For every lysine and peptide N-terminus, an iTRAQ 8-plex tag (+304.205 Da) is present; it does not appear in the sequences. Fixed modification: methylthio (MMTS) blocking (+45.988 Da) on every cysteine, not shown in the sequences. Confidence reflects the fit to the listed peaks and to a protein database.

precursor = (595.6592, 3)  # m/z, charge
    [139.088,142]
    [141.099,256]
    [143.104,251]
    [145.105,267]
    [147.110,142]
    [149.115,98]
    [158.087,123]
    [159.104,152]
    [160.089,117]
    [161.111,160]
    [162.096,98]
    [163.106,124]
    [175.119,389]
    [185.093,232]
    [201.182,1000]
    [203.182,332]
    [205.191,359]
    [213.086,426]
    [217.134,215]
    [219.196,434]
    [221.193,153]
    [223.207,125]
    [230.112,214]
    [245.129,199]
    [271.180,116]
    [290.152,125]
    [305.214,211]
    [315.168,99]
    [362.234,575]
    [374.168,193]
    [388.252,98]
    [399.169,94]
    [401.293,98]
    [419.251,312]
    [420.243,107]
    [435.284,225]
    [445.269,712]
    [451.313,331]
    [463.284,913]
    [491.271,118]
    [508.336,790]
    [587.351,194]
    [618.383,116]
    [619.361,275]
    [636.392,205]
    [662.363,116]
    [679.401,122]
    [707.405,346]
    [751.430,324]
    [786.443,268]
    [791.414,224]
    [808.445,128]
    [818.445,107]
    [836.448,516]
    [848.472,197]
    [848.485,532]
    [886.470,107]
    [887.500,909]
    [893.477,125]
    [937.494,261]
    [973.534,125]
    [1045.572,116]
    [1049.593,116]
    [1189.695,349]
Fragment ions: 451.313 y1+ +K | 508.336 y2+ +G | 636.392 y3+ +Q | 751.430 y4+ +D | 848.472 y5+ +P | 362.234 b1+ +G | 463.284 b2+ +T | 707.405 b4+ +PF | 836.448 b5+ +E | 937.494 b6+ +T | 618.383 y3-H2O+ | 619.361 y3-NH3+ | 445.269 b2-H2O+ | 818.445 b5-H2O+ | 435.284 a2+ | 808.445 a5+ | 374.168 int. PFE | 305.214 whole tag
Peptide call: GTPFETPDQGK (99%)
Modified residues: only the fixed ones; Formula: C65[13C]14H125N19[15N]2O25; Explained intensity: 38%; Backbone bonds with an ion: 9 of 10; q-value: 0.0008; Precursor neutral mass: 1783.956 Da

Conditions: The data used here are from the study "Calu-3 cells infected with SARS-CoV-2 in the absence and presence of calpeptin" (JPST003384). Organism of origin: Homo sapiens. Recorded for this sample: strain: Calu-3; material: cells. Cleavage enzyme: trypsin. The measurements were made on TripleTOF 5600.